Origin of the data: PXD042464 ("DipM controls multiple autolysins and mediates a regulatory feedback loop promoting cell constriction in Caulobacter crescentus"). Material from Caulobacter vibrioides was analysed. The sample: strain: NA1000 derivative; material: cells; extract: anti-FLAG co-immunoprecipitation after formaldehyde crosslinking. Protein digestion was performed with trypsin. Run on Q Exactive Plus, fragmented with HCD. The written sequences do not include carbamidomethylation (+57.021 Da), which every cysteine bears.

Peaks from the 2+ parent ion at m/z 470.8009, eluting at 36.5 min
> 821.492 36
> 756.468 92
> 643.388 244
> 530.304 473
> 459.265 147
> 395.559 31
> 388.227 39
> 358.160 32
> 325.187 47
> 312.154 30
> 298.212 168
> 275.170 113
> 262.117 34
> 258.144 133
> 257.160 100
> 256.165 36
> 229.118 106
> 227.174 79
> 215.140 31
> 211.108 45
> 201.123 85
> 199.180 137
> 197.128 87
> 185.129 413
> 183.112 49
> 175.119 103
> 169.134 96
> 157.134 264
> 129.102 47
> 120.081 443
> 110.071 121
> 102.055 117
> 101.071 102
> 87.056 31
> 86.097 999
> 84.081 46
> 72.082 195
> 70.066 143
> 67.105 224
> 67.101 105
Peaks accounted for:
86.097: imm(L/I)
530.304: y6
185.129: b2
157.134: a2
643.388: y7
298.212: b3
459.265: y5
199.180: internal LL-28
175.119: y1
756.468: y8
227.174: internal LL
388.227: y4
256.165: internal IAA
Peptide: ALLIAAAAAR
Confidence: almost certain, 99%
Mods: none
Molecular formula: C42H77N13O11
Cleavages seen: 6 of 9
Neutral mass: 939.587 Da